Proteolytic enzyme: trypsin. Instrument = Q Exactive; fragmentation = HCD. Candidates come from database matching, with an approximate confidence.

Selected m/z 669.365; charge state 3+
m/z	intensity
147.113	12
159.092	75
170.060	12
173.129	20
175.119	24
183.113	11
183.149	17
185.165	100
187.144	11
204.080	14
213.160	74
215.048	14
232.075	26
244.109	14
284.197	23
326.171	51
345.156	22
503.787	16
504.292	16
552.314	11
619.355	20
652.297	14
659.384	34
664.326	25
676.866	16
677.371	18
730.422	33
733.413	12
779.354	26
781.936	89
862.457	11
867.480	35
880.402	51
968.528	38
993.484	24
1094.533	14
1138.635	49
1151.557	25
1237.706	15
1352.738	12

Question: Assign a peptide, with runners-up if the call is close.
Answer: IVAC(cam)PLDVGLTHAGTVNLR - 99%

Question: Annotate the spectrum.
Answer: y1+ at 175.119 | y6+ at 659.384 | y7+ at 730.422 | y8+ at 867.480 | y9+ at 968.528 | y11+ at 1138.635 | y12+ at 1237.706 | y12++ at 619.355 | y13+ at 1352.738 | y13++ at 676.866 | y14++ at 733.413 | y15++ at 781.936 | b2+ at 213.160 | b3+ at 284.197 | a2+ at 185.165 | int AC(cam)-CO at 204.080 | int AC(cam) at 232.075 | int PLD at 326.171 | y13++ 13C at 677.371

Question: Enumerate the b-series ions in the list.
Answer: b2 and b3.

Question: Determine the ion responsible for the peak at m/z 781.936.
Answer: mz=781.936; ion=y15++; description=the last 15 residues (PLDVGLTHAGTVNLR), charge 2+